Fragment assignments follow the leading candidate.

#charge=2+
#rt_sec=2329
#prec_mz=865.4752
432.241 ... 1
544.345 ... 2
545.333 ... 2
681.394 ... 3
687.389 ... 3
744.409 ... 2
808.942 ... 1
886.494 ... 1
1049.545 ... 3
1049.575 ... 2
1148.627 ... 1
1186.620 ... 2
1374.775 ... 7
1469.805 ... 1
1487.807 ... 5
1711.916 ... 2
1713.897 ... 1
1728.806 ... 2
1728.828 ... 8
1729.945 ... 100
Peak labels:
1729.945: p
1487.807: y13
687.389: y12++
681.394: b6
744.409: y13++
1186.620: b10
544.345: y5
1049.575: y9
1148.627: y10
1469.805: y13-H2O
808.942: y14++
886.494: y8
Likeliest peptide: IENPKVYNLDINGLK
Assignment confidence: confident
Formula: C78H128N20O24; Monoisotopic mass: 1728.9410 Da; Order not shown by the fragments: P4-K5, N8-D10, I11-K15

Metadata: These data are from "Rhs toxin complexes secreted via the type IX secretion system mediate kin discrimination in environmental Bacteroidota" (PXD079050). The material is from Chryseobacterium nematophagum. The protein sample was treated with trypsin for digestion. What were the spectra measured on? timsTOF HT.